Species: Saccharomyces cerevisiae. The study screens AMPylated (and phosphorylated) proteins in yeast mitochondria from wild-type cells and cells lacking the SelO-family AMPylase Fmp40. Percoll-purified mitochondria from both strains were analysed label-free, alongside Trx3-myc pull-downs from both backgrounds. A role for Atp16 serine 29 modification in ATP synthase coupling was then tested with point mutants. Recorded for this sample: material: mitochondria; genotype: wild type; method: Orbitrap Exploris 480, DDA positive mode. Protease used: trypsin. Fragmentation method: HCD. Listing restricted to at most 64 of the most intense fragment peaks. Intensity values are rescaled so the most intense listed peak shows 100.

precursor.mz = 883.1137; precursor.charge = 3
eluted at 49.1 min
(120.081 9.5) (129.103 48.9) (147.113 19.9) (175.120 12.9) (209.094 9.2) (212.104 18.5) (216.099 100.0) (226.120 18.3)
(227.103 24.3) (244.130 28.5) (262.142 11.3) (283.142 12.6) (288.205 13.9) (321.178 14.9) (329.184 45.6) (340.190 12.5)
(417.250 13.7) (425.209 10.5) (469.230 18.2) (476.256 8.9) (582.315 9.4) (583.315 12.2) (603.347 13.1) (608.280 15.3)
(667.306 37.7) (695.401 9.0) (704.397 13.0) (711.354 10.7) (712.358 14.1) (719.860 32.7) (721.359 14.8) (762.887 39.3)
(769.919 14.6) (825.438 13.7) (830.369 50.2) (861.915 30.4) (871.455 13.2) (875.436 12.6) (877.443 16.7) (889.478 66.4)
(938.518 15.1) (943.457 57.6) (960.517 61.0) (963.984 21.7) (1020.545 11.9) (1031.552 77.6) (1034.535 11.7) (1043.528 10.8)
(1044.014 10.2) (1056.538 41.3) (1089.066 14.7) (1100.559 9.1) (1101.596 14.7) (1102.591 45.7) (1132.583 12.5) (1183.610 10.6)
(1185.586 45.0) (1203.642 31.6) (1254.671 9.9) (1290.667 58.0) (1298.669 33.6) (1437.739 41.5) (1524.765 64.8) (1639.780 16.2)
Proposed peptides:
1. PNATSHIWSDFTTRPSSLSIQSSK (very likely)
Formula: C115H179N33O39; Calculated mass: 2646.3038 Da; Precursor error: +5.8 ppm; Share of listed intensity explained: 18%; Bonds covered: 10 of 23; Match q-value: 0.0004; Species: Saccharomyces cerevisiae
Annotation:
(120.081 9.5)[imm. F] (129.103 48.9)[y1-H2O] (147.113 19.9)[y1] (175.120 12.9)[?] (209.094 9.2)[?] (212.104 18.5)[b2] (216.099 100.0)[?] (226.120 18.3)[?]
(227.103 24.3)[?] (244.130 28.5)[?] (262.142 11.3)[?] (283.142 12.6)[b3] (288.205 13.9)[?] (321.178 14.9)[y3] (329.184 45.6)[?] (340.190 12.5)[?]
(417.250 13.7)[?] (425.209 10.5)[?] (469.230 18.2)[?] (476.256 8.9)[?] (582.315 9.4)[?] (583.315 12.2)[?] (603.347 13.1)[?] (608.280 15.3)[b6]
(667.306 37.7)[?] (695.401 9.0)[?] (704.397 13.0)[?] (711.354 10.7)[?] (712.358 14.1)[?] (719.860 32.7)[?] (721.359 14.8)[b7] (762.887 39.3)[?]
(769.919 14.6)[y14^2] (825.438 13.7)[?] (830.369 50.2)[?] (861.915 30.4)[?] (871.455 13.2)[?] (875.436 12.6)[?] (877.443 16.7)[parent-NH3^3] (889.478 66.4)[?]
(938.518 15.1)[?] (943.457 57.6)[b17^2] (960.517 61.0)[?] (963.984 21.7)[y17^2] (1020.545 11.9)[?] (1031.552 77.6)[?] (1034.535 11.7)[?] (1043.528 10.8)[?]
(1044.014 10.2)[?] (1056.538 41.3)[?] (1089.066 14.7)[y19^2] (1100.559 9.1)[?] (1101.596 14.7)[?] (1102.591 45.7)[?] (1132.583 12.5)[y20^2] (1183.610 10.6)[?]
(1185.586 45.0)[?] (1203.642 31.6)[?] (1254.671 9.9)[?] (1290.667 58.0)[?] (1298.669 33.6)[?] (1437.739 41.5)[?] (1524.765 64.8)[?] (1639.780 16.2)[?]